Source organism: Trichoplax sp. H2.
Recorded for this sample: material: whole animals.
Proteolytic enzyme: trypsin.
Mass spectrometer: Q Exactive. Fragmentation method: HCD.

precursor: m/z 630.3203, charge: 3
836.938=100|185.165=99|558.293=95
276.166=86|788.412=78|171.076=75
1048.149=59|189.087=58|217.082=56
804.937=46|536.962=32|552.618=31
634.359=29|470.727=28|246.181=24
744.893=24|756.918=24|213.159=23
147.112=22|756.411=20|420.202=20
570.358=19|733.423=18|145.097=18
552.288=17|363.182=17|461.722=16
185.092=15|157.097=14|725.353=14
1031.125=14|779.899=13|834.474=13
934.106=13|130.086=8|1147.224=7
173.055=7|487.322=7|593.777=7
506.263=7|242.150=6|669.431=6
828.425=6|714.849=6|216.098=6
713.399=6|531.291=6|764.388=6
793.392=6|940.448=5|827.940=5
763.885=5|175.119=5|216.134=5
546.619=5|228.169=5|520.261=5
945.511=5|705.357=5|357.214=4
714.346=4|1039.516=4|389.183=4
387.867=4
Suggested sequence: TDPSGRTPENTVM(+15.99)LQVK
Estimated probability: 99%
PTMs: oxidation on M13
Theoretical neutral mass: 1887.9360 Da
Intensity explained: 49%
Protein match: HP domain-containing protein (TRIADDRAFT_54421, B3RRZ6)
Protein positions: 707-723
Observed mass: 1887.939 Da
Order not fixed by the main ion series: T1-D2, G5-N10, L14-Q15
Assigned peaks:
147.11 → y1+
246.18 → y2+
487.32 → y4+
634.36 → y5+
733.42 → y6+
834.47 → y7+
744.89 → y13++
788.41 → y14++
836.94 → y15++
558.29 → y15+++
217.08 → b2+
130.09 → y1-NH3+
228.17 → y2-H2O+
357.21 → y3-NH3+
570.36 → y5-CH4SO+
669.43 → y6-CH4SO+
756.41 → y14-CH4SO++
779.90 → y14-NH3++
804.94 → y15-CH4SO++
827.94 → y15-H2O++
828.43 → y15-NH3++
189.09 → a2+
389.18 → M(+15.99)LQ internal
756.92 → y14-CH4SO++ iso1